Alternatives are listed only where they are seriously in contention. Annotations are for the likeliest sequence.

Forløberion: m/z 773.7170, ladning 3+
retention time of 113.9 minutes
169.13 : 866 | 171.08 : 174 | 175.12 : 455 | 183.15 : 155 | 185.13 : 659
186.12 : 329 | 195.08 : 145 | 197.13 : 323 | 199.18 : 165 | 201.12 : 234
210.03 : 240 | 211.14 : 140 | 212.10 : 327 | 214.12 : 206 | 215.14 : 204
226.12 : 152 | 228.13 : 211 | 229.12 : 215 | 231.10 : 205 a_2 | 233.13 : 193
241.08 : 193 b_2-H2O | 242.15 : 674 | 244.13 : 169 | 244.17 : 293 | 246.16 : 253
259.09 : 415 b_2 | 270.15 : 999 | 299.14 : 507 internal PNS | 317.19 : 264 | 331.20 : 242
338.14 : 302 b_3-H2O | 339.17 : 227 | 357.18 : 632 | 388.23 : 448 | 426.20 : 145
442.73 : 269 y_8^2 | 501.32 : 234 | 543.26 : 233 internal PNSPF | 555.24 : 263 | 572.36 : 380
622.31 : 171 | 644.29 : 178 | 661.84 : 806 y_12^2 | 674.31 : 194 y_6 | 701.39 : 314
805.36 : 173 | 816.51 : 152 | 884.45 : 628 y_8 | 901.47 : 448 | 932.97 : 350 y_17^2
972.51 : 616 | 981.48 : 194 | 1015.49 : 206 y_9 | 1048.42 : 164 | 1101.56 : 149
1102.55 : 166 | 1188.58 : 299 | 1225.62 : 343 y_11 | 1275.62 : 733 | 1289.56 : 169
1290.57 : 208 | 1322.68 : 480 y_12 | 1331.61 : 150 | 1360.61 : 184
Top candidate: EEPVPNSPFPPLMPLSHDTSK - 0.90
Mods: none; Error: +1.7 ppm; Share of listed intensity explained: 25%; Cleavages seen: 7 of 20; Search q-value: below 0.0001; Organism: Mus musculus

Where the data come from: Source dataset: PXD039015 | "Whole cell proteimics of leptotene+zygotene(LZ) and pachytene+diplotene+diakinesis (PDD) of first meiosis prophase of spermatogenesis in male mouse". Sample species: Mus musculus. The digesting enzyme was trypsin. Data were collected with HCD fragmentation on Q Exactive Plus.